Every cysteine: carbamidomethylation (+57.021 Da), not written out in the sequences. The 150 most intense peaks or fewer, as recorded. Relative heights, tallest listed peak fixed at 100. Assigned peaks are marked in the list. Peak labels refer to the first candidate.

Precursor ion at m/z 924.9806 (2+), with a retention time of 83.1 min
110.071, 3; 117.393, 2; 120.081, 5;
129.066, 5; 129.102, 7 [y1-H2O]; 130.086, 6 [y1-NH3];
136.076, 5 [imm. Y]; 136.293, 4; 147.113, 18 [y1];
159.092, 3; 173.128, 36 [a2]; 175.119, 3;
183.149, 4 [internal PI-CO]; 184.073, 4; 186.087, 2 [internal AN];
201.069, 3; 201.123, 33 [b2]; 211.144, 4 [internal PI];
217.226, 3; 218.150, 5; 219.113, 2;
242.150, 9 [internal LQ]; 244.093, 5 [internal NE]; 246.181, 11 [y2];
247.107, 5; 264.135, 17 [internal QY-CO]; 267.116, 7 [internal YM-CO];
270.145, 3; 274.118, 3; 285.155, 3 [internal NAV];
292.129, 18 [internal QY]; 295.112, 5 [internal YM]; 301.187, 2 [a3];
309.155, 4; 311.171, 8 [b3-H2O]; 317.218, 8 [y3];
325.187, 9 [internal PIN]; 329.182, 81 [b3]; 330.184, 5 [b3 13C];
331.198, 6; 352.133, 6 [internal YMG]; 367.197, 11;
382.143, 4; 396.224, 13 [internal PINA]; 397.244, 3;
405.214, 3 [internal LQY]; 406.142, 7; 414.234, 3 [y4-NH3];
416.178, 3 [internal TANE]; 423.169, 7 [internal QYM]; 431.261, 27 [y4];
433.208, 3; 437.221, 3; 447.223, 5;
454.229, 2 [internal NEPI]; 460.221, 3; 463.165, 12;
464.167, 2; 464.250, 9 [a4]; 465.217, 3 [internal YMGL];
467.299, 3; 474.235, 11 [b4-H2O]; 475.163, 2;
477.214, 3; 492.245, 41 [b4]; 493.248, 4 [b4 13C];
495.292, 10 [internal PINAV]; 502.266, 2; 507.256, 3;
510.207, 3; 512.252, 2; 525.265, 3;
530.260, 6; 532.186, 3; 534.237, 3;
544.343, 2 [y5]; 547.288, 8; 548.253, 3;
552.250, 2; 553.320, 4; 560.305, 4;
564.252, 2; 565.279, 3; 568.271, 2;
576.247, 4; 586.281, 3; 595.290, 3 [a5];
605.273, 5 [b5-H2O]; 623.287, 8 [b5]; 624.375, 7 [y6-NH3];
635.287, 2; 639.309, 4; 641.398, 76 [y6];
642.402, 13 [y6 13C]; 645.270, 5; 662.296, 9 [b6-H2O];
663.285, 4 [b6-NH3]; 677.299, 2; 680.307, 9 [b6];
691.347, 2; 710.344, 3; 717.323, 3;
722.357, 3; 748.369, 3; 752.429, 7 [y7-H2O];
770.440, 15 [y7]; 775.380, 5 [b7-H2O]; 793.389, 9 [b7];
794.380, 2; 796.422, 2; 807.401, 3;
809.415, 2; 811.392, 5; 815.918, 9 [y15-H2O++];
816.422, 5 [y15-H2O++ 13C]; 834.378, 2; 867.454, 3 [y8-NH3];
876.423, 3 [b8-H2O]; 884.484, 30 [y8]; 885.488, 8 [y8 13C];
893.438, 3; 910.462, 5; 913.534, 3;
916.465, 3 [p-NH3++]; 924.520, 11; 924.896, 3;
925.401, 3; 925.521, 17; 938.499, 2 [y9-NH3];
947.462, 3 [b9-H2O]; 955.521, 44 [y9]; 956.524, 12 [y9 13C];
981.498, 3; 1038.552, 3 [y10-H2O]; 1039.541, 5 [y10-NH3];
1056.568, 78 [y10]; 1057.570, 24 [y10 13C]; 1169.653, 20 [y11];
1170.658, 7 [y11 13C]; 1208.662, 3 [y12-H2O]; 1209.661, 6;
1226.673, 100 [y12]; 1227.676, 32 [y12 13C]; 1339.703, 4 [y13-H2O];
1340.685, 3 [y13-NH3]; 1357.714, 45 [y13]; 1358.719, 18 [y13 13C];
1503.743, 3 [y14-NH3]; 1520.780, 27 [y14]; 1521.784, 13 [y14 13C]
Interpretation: SLQYMGLTANEPINAVK (confidence 0.99)
Modified residues: none; Calculated mass: 1847.9451 Da; Error: +0.8 ppm; Share of listed intensity explained: 80%; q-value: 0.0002; Species: Phaffia rhodozyma; Measured neutral mass: 1847.947 Da

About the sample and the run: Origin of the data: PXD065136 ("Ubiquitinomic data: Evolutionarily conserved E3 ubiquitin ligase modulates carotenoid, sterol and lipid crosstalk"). Derived from Phaffia rhodozyma. The sample: strain: CBS 6938; genotype: wild type; material: cells; time: 12 h culture; extract: K-ε-GG ubiquitin remnant peptide enrichment. The digestion used trypsin. The mass spectrometer used was Q Exactive HF-X, with HCD as the fragmentation method.